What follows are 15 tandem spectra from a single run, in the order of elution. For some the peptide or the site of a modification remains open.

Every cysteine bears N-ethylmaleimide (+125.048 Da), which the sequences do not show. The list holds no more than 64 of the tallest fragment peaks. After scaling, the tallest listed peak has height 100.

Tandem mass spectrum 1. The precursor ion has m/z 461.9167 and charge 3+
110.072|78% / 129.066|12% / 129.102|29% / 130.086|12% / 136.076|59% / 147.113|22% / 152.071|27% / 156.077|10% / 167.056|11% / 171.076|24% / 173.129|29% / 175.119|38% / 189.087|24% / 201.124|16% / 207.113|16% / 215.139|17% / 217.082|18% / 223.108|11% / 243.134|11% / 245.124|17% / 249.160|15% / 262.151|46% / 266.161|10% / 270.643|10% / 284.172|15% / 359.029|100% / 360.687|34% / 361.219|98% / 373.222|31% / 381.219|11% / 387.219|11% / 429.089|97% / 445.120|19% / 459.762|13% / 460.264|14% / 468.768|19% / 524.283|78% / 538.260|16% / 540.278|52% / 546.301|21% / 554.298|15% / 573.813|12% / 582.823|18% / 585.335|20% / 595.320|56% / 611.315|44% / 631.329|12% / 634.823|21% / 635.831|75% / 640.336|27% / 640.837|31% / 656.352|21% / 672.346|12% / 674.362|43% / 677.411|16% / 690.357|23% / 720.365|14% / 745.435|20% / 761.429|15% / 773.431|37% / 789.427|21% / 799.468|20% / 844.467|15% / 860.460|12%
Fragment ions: no ion series assigned
Putative IDs: unidentified

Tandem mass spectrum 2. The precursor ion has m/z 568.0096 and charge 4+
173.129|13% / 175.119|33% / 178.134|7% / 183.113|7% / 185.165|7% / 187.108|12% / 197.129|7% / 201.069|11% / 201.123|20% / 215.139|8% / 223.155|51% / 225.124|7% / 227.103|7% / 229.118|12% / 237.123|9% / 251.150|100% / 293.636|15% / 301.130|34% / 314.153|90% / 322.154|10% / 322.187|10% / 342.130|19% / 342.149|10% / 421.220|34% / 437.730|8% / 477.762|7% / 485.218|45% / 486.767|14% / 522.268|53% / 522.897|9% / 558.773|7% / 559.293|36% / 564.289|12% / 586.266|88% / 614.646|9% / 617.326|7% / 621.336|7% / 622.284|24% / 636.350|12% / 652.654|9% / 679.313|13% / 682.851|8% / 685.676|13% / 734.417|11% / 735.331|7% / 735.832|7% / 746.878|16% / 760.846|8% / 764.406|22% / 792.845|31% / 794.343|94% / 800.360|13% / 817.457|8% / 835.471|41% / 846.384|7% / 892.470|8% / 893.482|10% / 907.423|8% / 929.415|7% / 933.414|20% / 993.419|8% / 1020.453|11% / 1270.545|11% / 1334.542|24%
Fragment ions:
b2 251.15
y4 586.27
y4-CH4SO 522.27
a2 223.16
y3 485.22
y3-CH4SO 421.22
y1 175.12
b13²⁺ 792.85
b10²⁺ 622.28
int(PED) 342.13
y4²⁺ 293.64
y6 800.36
y2 322.15
b12²⁺ iso1 735.83
b12²⁺ 735.33
y5-CH4SO 621.34
Putative IDs:
  HLPYTVM(+31.99)HMTPEDVTYM(+15.99)R - 50%
  HLPYTVMHM(+31.99)TPEDVTYM(+15.99)R - 40%

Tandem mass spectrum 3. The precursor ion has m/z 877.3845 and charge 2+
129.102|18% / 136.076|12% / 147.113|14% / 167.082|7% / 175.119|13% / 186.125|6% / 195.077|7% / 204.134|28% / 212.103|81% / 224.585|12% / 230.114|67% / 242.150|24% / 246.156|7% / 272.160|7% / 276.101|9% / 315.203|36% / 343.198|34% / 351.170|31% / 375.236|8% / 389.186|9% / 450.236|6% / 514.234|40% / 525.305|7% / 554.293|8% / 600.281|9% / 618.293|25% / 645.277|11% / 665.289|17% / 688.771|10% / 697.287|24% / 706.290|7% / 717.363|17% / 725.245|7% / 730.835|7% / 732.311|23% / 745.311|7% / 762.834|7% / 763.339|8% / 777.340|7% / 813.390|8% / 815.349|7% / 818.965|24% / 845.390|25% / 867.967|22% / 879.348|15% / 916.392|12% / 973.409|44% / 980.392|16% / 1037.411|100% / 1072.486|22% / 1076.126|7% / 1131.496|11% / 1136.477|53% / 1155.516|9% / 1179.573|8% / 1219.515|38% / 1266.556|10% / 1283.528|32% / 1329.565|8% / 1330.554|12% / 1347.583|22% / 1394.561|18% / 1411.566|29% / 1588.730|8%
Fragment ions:
y9 1037.41
b3-H2O 212.10
b3 230.11
y10 1136.48
y11-CH4SO 1219.52
a4 315.20
b4 343.20
y11 1283.53
y12 1411.57
y2 204.13
precursor-CH4SO²⁺ 845.39
b6 618.29
y12-H2O²⁺ 697.29
int(IQ) 242.15
y12-CH4SO 1347.58
y1-H2O 129.10
y12-NH3 1394.56
b7 717.36
y8 980.39
y7 879.35
y1 147.11
Imm-Y 136.08
int(QM(+15.99)) 276.10
int(IQM(+15.99)) 389.19
b6-H2O 600.28
b6-CH4SO 554.29
y13²⁺ iso1 763.34
y13-CH4SO²⁺ 730.84
y13²⁺ 762.83
int(SAI) 272.16
y12²⁺ 706.29
y2-H2O 186.13
Putative IDs:
  ASAIQM(+15.99)VGTMSM(+31.99)YMGK - 45%
  ASAIQM(+15.99)VGTM(+31.99)SMYMGK - 25%
  ASAIQM(+15.99)VGTMSMYM(+31.99)GK - 20%

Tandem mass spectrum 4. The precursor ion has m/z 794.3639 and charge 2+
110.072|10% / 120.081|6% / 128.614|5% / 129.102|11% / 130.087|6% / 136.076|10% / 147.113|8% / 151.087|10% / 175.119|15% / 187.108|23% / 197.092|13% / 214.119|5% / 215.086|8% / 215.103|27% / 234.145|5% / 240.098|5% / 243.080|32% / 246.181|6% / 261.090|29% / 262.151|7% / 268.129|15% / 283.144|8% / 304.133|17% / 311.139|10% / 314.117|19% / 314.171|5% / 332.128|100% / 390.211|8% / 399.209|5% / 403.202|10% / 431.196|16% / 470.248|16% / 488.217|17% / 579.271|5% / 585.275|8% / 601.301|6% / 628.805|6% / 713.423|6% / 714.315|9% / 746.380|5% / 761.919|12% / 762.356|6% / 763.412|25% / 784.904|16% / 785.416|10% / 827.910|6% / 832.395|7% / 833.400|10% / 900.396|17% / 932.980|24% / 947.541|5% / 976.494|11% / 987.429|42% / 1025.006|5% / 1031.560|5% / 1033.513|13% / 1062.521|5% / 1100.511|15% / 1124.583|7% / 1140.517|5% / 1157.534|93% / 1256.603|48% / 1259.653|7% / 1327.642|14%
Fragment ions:
b3 332.13
y10 1157.53
y11 1256.60
y8 987.43
b2-H2O 243.08
b2 261.09
b3-H2O 314.12
a3 304.13
b5 488.22
y7 900.40
b4 431.20
y4 470.25
y9 1100.51
b3-CH4SO 268.13
y1 175.12
y12 1327.64
b2-CH4SO 197.09
Imm-H 110.07
a4 403.20
y6 714.32
y5 585.28
y2 262.15
y11²⁺ 628.81
b6 601.30
y3 399.21
y10-NH3 1140.52
y10²⁺ 579.27
Putative IDs:
  (+42.01)-M(+15.99)AAVGLSWEDAHSR - 85%
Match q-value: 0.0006; Stretches of unproven order: M1-A2

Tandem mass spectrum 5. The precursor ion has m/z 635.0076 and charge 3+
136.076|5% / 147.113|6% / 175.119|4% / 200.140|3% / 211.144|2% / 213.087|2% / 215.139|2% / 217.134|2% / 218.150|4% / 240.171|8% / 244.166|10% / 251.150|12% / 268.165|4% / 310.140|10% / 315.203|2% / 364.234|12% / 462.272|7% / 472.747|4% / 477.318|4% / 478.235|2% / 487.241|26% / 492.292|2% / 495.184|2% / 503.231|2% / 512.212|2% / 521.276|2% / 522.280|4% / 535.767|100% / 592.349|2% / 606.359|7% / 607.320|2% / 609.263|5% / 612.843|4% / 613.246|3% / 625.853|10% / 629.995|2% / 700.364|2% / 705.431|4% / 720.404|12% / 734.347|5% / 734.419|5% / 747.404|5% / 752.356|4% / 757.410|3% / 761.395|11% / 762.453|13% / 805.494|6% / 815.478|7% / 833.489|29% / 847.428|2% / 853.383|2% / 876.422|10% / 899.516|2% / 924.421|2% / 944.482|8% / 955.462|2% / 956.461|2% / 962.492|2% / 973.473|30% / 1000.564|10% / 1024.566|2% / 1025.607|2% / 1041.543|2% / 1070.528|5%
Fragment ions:
y10²⁺ 535.77
y9 973.47
b8 833.49
y9²⁺ 487.24
b7 762.45
b2 251.15
b3 364.23
y7 761.40
y8 876.42
int(PPN(+0.98)) 310.14
b5 606.36
y4 462.27
b8-H2O 815.48
y1 147.11
a8 805.49
int(PPN(+0.98)GNQ) 609.26
y10 1070.53
b4 477.32
b6 705.43
y2 218.15
y2-H2O 200.14
int(PN(+0.98)GNQ) 512.21
int(PN(+0.98)) 213.09
Putative IDs:
  LHIIEVGAPPN(+0.98)GNQPFAK - 98%
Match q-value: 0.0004; From protein: Clathrin heavy chain (Chc, P29742); Location: 228-245; Stretches of unproven order: L1-H2, G12-Q14, P15-F16

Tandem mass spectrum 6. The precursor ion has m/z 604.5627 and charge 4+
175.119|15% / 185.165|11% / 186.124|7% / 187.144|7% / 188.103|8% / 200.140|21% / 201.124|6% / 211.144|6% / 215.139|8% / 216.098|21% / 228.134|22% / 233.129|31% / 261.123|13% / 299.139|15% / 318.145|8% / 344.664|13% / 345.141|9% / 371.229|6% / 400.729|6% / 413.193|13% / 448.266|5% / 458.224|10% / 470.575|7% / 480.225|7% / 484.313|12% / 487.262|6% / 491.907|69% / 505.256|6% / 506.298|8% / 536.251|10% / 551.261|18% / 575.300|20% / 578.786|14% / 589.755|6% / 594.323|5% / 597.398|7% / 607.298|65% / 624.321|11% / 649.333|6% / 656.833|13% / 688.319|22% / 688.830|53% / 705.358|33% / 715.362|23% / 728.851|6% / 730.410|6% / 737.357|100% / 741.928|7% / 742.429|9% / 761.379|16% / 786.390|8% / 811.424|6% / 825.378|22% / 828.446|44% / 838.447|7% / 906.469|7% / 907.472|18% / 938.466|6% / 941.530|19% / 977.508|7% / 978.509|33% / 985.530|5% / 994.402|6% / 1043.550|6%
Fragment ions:
y13²⁺ 737.36
y13³⁺ 491.91
y11²⁺ 607.30
y12²⁺ 688.83
b7 828.45
y13-CH4SO²⁺ 705.36
int(PY-CO) 233.13
b6 715.36
y6 688.32
y7 825.38
b2 216.10
y11-CH4SO²⁺ 575.30
b8 941.53
y5 551.26
y7-CH4SO 761.38
y1 175.12
y10²⁺ 578.79
y7²⁺ 413.19
y12-CH4SO²⁺ 656.83
int(PY) 261.12
y6²⁺ 344.66
int(LKEL) 484.31
y6-CH4SO 624.32
int(PYGFA) 536.25
b4 458.22
b3 345.14
a2 188.10
int(PYG) 318.15
y4 480.23
int(LP) 211.14
y9²⁺ 505.26
y5-CH4SO 487.26
int(PYGFAI) 649.33
b7-NH3 811.42
y8 938.47
int(ELK) 371.23
Putative IDs:
  NTELKELLPYGFAIHHAGM(+15.99)TR via the M+1 peak - 99%
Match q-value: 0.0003; From protein: U5 small nuclear ribonucleoprotein 200 kDa helicase (Brr2, Q9VUV9); Location: 771-791; Stretches of unproven order: N1-T2, K5-E6, G18-T20

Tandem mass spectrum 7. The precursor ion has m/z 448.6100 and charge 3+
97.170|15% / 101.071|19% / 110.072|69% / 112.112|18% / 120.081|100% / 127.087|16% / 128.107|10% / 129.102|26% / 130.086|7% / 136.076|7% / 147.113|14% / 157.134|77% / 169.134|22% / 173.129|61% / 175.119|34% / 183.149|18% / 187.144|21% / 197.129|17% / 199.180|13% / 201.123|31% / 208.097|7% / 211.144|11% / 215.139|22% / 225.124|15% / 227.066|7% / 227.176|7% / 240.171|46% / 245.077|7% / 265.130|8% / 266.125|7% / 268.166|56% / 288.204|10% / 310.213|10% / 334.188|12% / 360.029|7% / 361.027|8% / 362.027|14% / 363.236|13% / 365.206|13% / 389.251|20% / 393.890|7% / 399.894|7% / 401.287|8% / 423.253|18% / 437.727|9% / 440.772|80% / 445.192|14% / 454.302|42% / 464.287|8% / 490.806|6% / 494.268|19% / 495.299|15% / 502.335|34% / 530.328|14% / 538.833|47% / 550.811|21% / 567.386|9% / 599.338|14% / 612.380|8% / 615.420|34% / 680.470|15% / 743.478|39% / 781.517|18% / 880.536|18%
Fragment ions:
y7²⁺ 440.77
Imm-H 110.07
b2 268.17
y9²⁺ 538.83
a2 240.17
y6 743.48
y4 502.34
y5 615.42
y1 175.12
y3 389.25
Imm-Q 101.07
a1 112.11
y7 880.54
y6-H2O²⁺ 363.24
b6²⁺ 365.21
int(PVH) 334.19
y2 288.20
b4 464.29
Putative IDs:
  (+26.02)-LQPVHQILTLR - 80%

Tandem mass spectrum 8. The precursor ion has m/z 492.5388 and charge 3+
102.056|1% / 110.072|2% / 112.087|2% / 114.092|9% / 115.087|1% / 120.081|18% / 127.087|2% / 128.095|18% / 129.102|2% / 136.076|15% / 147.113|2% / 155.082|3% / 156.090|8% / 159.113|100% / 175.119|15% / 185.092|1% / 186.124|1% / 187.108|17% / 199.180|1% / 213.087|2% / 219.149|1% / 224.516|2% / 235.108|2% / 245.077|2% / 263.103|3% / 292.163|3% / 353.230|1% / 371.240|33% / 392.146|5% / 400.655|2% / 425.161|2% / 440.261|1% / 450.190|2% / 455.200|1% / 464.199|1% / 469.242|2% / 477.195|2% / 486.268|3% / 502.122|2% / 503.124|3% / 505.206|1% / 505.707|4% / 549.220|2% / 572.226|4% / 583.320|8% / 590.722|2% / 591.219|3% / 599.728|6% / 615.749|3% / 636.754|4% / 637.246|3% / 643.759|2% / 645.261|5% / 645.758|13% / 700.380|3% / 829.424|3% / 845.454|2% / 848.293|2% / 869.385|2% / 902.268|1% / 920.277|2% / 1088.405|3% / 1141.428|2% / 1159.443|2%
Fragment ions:
a2 159.11
y3 371.24
Imm-F 120.08
b2 187.11
Imm-Y 136.08
y1 175.12
y5 583.32
y10²⁺ 645.26
y5²⁺ 292.16
y4 486.27
int(PD) 213.09
y4-NH3 469.24
Imm-R-NH3 112.09
y7 845.45
int(PD-CO) 185.09
y3²⁺ 186.12
Imm-E 102.06
y3-H2O 353.23
Putative IDs:
  SVFDEVYPDPVR with an iron(III) ion in place of three protons (+52.911 Da); the site is not settled - 90%

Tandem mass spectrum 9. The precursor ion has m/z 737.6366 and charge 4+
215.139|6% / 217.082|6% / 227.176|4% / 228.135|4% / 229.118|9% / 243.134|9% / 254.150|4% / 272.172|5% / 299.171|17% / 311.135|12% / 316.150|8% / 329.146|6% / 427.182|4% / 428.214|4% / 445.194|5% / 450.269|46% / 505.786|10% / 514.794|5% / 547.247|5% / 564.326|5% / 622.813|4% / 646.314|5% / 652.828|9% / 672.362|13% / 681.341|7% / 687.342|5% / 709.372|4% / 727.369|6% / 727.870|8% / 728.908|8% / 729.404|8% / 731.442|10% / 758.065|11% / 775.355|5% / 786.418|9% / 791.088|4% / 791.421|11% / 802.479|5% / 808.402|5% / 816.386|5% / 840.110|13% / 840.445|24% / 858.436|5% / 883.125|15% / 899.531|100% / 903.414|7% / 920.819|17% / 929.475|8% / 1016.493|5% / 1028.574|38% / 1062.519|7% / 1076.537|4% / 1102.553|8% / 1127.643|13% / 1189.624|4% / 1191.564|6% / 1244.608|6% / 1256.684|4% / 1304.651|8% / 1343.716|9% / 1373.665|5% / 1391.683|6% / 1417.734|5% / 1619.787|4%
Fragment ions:
y8 899.53
y8²⁺ 450.27
y9 1028.57
y22³⁺ iso1 840.45
b3 299.17
y24³⁺ 920.82
y23³⁺ 883.13
y10 1127.64
y12²⁺ 672.36
y22³⁺ 840.11
y21³⁺ iso1 791.42
y20³⁺ 758.07
y9-H2O²⁺ 505.79
y6 731.44
int(LE) 243.13
y12 1343.72
y14²⁺ 786.42
int(ID) 229.12
y13²⁺ iso1 729.40
y13²⁺ 728.91
int(VTD) 316.15
int(TD) 217.08
int(LE-CO) 215.14
y10²⁺ 564.33
int(DISE) 445.19
y7 802.48
y9²⁺ 514.79
y11 1256.68
y21³⁺ 791.09
b4 428.21
Putative IDs:
  GQLEFVTDRQSIDISEVEPASEIVKR via the M+2 peak - 98%
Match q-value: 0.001; From protein: Glutamate synthase [NADH] (Glts, M9NFH8); Location: 928-953; Stretches of unproven order: G1-Q2, T7-I12, S21-R26

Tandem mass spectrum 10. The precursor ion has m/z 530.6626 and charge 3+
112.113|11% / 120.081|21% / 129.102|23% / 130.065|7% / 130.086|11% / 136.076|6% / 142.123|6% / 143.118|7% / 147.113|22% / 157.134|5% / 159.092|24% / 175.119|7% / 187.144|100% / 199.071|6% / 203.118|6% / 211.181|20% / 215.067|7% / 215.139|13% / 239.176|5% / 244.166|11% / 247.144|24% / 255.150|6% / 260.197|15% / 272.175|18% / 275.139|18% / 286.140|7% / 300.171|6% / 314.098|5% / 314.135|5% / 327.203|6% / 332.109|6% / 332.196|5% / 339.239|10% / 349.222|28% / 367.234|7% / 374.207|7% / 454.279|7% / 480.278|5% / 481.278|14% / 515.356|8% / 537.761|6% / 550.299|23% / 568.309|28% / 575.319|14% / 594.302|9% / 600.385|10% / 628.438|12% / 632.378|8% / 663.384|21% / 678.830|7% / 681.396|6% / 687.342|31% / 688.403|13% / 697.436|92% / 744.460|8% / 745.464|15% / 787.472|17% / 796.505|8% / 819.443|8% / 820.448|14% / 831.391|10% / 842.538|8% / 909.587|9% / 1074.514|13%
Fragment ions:
y6 697.44
y6²⁺ 349.22
b6 568.31
y1-H2O 129.10
b6-H2O 550.30
y1 147.11
b7-H2O 663.38
b5 481.28
a1 112.11
y2 244.17
y1-NH3 130.09
a4 339.24
y5 600.39
y8 909.59
y7 796.51
int(PSIR) 454.28
b4 367.23
b7 681.40
Putative IDs:
  (+26.02)-LGGINSILVPSIRPK - 90%
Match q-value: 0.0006; From protein: Protein argonaute-1 (AGO1, Q32KD4); Location: 695-709; Stretches of unproven order: L1-I4, S11-R13

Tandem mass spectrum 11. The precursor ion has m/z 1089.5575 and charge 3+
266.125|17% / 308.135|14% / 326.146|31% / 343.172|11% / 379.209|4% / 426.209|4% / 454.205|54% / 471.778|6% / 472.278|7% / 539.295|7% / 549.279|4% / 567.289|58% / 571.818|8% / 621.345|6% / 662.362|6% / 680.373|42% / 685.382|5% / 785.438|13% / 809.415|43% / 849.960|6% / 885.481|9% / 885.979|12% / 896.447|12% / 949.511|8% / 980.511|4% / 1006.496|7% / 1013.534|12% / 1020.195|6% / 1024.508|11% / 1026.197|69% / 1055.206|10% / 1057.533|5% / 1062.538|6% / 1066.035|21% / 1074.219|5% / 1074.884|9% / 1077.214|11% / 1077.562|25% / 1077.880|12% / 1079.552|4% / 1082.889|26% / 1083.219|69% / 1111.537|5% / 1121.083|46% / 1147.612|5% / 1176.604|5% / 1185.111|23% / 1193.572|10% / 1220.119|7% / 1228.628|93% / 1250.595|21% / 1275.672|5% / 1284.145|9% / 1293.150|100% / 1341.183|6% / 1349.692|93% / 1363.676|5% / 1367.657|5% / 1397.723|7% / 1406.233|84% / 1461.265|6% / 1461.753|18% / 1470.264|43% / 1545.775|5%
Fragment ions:
y22²⁺ 1293.15
y23²⁺ 1349.69
y21²⁺ 1228.63
y24²⁺ 1406.23
precursor-NH3³⁺ 1083.22
y26³⁺ 1026.20
b5 567.29
b4 454.21
y19²⁺ 1121.08
y25²⁺ 1470.26
b7 809.42
b6 680.37
b3 326.15
precursor-H2O³⁺ 1082.89
y18²⁺ 1077.56
y20²⁺ 1185.11
y25-NH3²⁺ 1461.75
int(HQ) 266.13
b3-H2O 308.14
y13²⁺ 785.44
b8 896.45
y17²⁺ 1013.53
y15²⁺ iso1 885.98
b9 1024.51
y27³⁺ 1055.21
y15²⁺ 885.48
y22-H2O²⁺ 1284.15
y16²⁺ 949.51
y9²⁺ 571.82
a5 539.30
y21-NH3²⁺ 1220.12
b9-H2O 1006.50
y7²⁺ iso1 472.28
y24-NH3²⁺ 1397.72
y7²⁺ 471.78
y14²⁺ 849.96
y23-NH3²⁺ 1341.18
b6-H2O 662.36
y25-H2O²⁺ 1461.27
b10 1111.54
y20-NH3²⁺ 1176.60
y11²⁺ 685.38
b12 1367.66
b27²⁺ 1545.78
b5-H2O 549.28
y25³⁺ 980.51
int(HQL) 379.21
a4 426.21
Putative IDs:
  TSHQLLESQSQQQAESLQVAERELQQLR via the M+2 peak - 99%
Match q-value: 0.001; From protein: Protein lava lamp (lva, Q8MSS1); Location: 1333-1360; Stretches of unproven order: S16-L17, Q18-V19, A20-E21, R22-L27

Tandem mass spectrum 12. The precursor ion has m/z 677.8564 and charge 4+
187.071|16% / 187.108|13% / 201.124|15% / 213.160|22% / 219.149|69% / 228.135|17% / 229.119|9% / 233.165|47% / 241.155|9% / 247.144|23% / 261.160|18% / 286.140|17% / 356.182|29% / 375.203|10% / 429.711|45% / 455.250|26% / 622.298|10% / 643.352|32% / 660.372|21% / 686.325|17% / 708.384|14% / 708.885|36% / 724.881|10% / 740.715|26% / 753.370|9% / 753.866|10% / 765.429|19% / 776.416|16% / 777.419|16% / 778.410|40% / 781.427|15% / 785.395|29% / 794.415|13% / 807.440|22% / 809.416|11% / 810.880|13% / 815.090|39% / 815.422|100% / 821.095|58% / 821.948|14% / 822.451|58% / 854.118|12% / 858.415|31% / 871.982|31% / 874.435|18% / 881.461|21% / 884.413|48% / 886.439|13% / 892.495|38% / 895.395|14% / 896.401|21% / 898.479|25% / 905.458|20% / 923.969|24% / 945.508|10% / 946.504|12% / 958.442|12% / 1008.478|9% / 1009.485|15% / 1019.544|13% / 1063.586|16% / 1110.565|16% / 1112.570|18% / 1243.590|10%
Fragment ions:
a2 219.15
y21³⁺ 821.10
y20³⁺ 778.41
y19³⁺ 740.72
b2 247.14
y15²⁺ 881.46
y19²⁺ 1110.57
y13²⁺ 781.43
y22³⁺ 854.12
b8 946.50
y16²⁺ 945.51
b3 375.20
y12²⁺ 724.88
Putative IDs:
  FVQLTNDKAELVIRLDSEEFANR via the M+1 peak - 80%

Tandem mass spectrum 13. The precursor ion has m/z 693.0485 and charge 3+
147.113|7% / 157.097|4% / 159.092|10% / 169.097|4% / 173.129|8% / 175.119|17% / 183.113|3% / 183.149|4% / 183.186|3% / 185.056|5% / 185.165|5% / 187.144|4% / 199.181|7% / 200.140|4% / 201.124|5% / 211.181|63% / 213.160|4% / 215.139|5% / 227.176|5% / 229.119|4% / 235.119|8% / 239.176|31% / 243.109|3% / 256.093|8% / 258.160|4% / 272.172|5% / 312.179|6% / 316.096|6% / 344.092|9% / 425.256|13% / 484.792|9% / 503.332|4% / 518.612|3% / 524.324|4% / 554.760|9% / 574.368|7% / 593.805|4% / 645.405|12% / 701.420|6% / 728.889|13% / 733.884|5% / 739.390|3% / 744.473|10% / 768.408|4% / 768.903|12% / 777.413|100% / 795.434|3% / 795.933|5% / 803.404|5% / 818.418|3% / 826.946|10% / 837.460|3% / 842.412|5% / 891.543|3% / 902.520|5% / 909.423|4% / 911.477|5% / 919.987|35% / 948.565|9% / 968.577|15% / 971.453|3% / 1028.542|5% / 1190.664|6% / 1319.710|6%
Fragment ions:
y14²⁺ 777.41
a2 211.18
y16²⁺ 919.99
b2 239.18
y1 175.12
b3 425.26
y13²⁺ 728.89
y6 645.41
y14-NH3²⁺ 768.90
Imm-W 159.09
y7 744.47
y15²⁺ 826.95
y9 948.57
int(PH) 235.12
int(SI-CO) 173.13
y5 574.37
y12 1319.71
y11 1190.66
int(SI) 201.12
y16-NH3²⁺ 911.48
y3-NH3²⁺ 200.14
b10²⁺ 593.81
y14-H2O²⁺ 768.41
b4 524.32
y4 503.33
y8 891.54
int(NQ) 243.11
int(SI-H2O) 183.11
Putative IDs:
  (+26.02)-LVWVPHENQGFVAASIKR - 85%
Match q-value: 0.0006; Stretches of unproven order: L1-V2, N8-Q9, S15-K17

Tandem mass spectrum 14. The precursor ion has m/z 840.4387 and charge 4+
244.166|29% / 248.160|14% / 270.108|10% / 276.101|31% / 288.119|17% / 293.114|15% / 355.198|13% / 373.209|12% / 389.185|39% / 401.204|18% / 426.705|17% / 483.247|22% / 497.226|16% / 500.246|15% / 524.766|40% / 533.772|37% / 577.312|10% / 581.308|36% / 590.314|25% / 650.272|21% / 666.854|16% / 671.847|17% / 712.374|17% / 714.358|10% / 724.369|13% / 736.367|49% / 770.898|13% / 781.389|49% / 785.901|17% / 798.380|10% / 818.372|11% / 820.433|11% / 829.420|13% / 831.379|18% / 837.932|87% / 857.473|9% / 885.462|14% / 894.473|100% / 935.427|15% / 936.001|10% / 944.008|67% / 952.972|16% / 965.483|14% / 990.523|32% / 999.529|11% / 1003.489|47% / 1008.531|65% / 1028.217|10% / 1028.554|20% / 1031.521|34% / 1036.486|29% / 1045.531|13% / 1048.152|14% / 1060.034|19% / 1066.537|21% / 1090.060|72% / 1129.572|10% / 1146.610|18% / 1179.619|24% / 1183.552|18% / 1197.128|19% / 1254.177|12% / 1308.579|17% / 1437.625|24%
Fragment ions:
y15²⁺ 894.47
y14²⁺ 837.93
y18²⁺ 1090.06
y16²⁺ 944.01
y17²⁺ 1008.53
b12²⁺ 736.37
y13²⁺ 781.39
b9-H2O²⁺ 524.77
b3 389.19
b9²⁺ 533.77
b10-H2O²⁺ 581.31
y25³⁺ 990.52
b2 276.10
b10²⁺ 590.31
b10 1179.62
b8²⁺ 483.25
b9 1066.54
y26³⁺ iso1 1028.55
y20²⁺ 1197.13
y19²⁺ 1146.61
b13²⁺ 785.90
b11²⁺ 671.85
b7²⁺ 426.71
y11²⁺ 666.85
int(YE) 293.11
y4 500.25
b8 965.48
y15-H2O²⁺ 885.46
y2 248.16
y12²⁺ 724.37
y17-H2O²⁺ 999.53
int(PTHQL) 577.31
y26³⁺ 1028.22
Putative IDs:
  M(+15.99)QLPTHQLTLYEVILNDSLERPLHHDTK via the M+1 peak - 99%
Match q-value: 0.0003; From protein: Rho GTPase activating protein at 15B, isoform C (RhoGAP15B, Q9VX92); Location: 1359-1386; Stretches of unproven order: M1-Q2, P4-Q7, S18-H24, H25-D26, T27-K28

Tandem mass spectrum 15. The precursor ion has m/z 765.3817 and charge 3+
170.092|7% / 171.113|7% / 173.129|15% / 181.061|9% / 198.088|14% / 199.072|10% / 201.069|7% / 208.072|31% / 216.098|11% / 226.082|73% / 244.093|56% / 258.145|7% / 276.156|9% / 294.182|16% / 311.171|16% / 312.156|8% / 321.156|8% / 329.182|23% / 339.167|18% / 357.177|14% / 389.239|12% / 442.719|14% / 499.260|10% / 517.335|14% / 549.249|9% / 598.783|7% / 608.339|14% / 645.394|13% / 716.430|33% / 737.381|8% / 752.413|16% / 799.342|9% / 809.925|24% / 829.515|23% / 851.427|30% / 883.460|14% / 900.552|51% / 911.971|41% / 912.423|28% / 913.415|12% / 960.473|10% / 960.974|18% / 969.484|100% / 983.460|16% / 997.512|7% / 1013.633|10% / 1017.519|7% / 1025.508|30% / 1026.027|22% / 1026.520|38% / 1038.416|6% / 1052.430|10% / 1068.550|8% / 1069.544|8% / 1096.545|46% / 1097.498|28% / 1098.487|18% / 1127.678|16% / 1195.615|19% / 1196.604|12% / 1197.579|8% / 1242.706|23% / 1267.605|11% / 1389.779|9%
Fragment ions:
y17²⁺ 969.48
b2-H2O 226.08
b2 244.09
y8 900.55
y16²⁺ 911.97
y18²⁺ iso1 1026.52
y6 716.43
y14²⁺ 809.93
y7 829.52
y11 1242.71
a3 329.18
y18²⁺ 1026.03
y17-NH3²⁺ 960.97
b3-H2O 339.17
y13²⁺ 752.41
y10 1127.68
y15²⁺ 883.46
y4 517.34
b3 357.18
y5 645.39
y3 389.24
a2 216.10
b9 1052.43
y17-H2O²⁺ 960.47
y9 1013.63
y2 276.16
y12 1389.78
y19²⁺ 1069.54
y18-NH3²⁺ 1017.52
y2-H2O 258.15
Putative IDs:
  (+42.01)-NSIDGFDNFDNIALAQKLEK - 90%
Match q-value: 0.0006; From protein: Clathrin heavy chain (Chc, P29742); Location: 1483-1502; Stretches of unproven order: E19-K20

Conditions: Sample origin: Drosophila melanogaster. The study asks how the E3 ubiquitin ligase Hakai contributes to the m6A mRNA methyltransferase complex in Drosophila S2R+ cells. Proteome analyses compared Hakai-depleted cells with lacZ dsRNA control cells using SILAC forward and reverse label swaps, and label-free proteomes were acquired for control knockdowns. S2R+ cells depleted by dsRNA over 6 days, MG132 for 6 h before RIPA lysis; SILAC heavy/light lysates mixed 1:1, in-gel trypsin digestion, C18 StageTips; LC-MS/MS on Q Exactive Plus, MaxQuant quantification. Recorded for this sample: strain: S2R+; material: cells; genotype: control knockdown (lacZ dsRNA). Proteolysis: trypsin. These are HCD spectra acquired on Q Exactive Plus.